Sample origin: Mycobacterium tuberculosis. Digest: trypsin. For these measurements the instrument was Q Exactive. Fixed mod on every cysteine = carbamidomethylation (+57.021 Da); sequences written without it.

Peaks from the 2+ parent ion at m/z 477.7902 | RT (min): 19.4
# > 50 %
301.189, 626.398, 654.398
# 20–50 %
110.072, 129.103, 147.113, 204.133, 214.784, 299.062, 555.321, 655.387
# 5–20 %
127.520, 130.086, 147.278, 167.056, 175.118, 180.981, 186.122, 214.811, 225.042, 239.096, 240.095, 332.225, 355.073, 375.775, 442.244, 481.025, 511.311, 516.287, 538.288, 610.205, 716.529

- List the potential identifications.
  * RGDLLVPGK, confident, 99%

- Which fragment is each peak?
  129.103,y1-18
130.086,y1-17
147.113,y1
204.133,y2
301.189,y3
442.244,b4
555.321,b5
626.398,a6
654.398,b6

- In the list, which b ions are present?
  b4, b5 and b6.